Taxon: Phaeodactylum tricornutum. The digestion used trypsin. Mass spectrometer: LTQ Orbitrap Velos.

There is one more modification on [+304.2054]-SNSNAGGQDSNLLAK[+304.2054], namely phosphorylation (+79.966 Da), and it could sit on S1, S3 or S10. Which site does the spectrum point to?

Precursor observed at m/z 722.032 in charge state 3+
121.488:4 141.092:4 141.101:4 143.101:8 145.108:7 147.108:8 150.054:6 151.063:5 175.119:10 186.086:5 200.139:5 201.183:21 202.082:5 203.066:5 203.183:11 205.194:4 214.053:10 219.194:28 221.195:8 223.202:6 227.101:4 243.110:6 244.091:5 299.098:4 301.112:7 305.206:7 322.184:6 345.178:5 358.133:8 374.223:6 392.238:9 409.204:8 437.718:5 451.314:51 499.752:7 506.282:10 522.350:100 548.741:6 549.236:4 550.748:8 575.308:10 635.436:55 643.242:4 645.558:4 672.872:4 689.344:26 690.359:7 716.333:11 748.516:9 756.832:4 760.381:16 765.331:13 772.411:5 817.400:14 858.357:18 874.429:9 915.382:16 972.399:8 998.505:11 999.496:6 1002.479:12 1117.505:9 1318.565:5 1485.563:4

site: S3 | peptide: [+304.2054]-SNS[+79.9663]NAGGQDSNLLAK[+304.2054]. On the basis of b1+ at 392.238 and b2+ at 506.282, the site that fits is S3, not S1. Take b5+ at 858.357, b6+ at 915.382 and b7+ at 972.399: this evidence fits S3 and not S10.

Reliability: 98%
Labelled peaks:
mz,ion
186.09,int NA
202.08,int SN
203.07,int DS
244.09,int QD
301.11,int GQD
358.13,int GGQD
392.24,b1+
451.31,y1+
506.28,b2+
522.35,y2+
575.31,b3-H3PO4+
635.44,y3+
689.34,b4-H3PO4+
748.52,y4+
760.38,b5-H3PO4+
817.40,b6-H3PO4+
858.36,b5+
874.43,b7-H3PO4+
915.38,b6+
972.40,b7+
1002.48,b8-H3PO4+
1117.51,b9-H3PO4+